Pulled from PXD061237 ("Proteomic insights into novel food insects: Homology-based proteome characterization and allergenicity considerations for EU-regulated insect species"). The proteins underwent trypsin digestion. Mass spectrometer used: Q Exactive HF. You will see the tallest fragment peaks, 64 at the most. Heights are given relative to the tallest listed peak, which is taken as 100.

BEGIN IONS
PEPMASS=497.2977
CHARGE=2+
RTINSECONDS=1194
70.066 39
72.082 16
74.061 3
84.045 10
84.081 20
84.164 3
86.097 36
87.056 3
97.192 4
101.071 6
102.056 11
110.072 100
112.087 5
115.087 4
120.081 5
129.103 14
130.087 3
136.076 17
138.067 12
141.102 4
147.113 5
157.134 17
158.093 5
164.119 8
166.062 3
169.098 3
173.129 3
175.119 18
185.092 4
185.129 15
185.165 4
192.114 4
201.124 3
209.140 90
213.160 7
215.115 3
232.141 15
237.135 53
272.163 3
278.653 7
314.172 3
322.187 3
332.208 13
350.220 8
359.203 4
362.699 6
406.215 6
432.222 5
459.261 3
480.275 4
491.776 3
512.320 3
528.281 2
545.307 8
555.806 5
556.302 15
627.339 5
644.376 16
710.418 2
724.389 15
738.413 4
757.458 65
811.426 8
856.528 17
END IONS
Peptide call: HVIVLAEGR (0.99)
Precursor mass error: +4.2 ppm
Matched intensity: 67%
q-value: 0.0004
Protein match: Adenosylhomocysteinase (GEV33_007168, A0A8J6HJT1)
Position in protein: 335-343
Precursor neutral mass: 992.581 Da
Termini: one end was not made by the enzyme
Annotated peaks:
  72.08 imm V
  84.05 imm E-H2O
  86.10 imm L/I
  102.06 imm E
  110.07 imm H
  112.09 imm R-NH3
  157.13 int(LA-CO)
  158.09 y1-NH3
  175.12 y1
  185.13 int(LA)
  185.17 int(VI-CO)
  209.14 a2
  213.16 int(VI)
  215.12 y2-NH3
  232.14 y2
  237.14 b2
  314.17 int(LAE)
  332.21 b3-H2O
  350.22 b3
  432.22 y4
  528.28 y5-NH3
  545.31 y5
  644.38 y6
  757.46 y7
  856.53 y8